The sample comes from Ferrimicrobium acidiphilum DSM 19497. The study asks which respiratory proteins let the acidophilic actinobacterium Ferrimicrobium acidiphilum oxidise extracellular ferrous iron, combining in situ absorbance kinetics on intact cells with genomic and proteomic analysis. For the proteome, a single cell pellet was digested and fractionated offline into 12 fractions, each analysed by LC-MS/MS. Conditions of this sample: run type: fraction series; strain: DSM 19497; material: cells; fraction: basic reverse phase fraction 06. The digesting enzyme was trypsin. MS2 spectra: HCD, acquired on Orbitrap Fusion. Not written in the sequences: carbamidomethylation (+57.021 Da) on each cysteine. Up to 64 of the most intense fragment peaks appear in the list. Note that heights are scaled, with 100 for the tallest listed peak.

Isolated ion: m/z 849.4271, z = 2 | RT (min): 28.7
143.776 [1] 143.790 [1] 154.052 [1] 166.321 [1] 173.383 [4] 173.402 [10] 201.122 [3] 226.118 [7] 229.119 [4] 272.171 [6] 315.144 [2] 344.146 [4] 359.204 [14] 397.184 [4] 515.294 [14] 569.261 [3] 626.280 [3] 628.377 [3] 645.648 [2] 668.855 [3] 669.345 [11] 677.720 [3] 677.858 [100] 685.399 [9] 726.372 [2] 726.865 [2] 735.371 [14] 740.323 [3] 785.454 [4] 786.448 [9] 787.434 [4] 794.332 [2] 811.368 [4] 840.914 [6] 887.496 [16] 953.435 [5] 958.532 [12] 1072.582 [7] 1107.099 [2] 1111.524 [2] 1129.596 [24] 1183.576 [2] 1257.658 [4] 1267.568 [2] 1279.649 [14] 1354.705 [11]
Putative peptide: DLDPQGNATTGLGVSPR
How sure: confident
Mods: none; Calculated mass: 1696.8380 Da; Precursor mass error: +1.0 ppm; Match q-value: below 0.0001; From protein: Sporulation initiation inhibitor protein Soj (soj, A0A0D8FT42); Protein's organism: Ferrimicrobium acidiphilum; Residues the ladder does not order: D1-L2, G13-V14, P16-R17
Fragment assignments:
mz,ion
272.171,y_2
359.204,y_3
515.294,y_5
628.377,y_6
685.399,y_7
786.448,y_8
887.496,y_9
958.532,y_10
1072.582,y_11
1129.596,y_12
1257.658,y_13
1354.705,y_14
677.858,y_14(2+)
735.371,y_15(2+)
229.119,b_2
344.146,b_3
569.261,b_5
626.280,b_6
740.323,b_7
811.368,b_8
668.855,y_14-H2O(2+)
669.345,y_14-NH3(2+)
726.372,y_15-H2O(2+)
726.865,y_15-NH3(2+)
794.332,b_8-NH3
201.122,a_2
840.914,parent-NH3(2+)
226.118,int(PQ)
397.184,int(PQGN)